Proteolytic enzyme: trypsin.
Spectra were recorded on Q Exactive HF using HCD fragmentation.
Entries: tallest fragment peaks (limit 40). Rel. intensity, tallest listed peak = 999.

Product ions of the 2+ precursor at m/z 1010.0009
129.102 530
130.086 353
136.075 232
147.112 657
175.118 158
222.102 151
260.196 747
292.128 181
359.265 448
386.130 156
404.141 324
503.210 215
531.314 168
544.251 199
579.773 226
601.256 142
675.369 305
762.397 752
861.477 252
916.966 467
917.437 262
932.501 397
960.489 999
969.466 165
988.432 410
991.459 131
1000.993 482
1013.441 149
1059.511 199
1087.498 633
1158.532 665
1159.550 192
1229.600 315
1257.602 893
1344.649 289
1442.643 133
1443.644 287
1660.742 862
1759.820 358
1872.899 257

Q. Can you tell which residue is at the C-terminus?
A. K = lysine.

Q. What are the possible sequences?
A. ADREETTGGAVAVSGSGDVLK
Estimated confidence: 0.99

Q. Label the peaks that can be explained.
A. 129.102 y1-H2O+; 130.086 y1-NH3+; 147.112 y1+; 260.196 y2+; 359.265 y3+; 531.314 y5+; 544.251 b11++; 579.773 b12++; 601.256 b5+; 675.369 y7+; 762.397 y8+; 861.477 y9+; 916.966 y19++; 932.501 y10+; 988.432 b10+; 1000.993 prec-H2O++; 1059.511 a11+; 1087.498 b11+; 1158.532 b12+; 1257.602 b13+; 1344.649 b14+; 1660.742 b18+; 1759.820 b19+; 1872.899 b20+

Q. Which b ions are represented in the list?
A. b5, b10, b11, b12, b13, b14, b18, b19 and b20.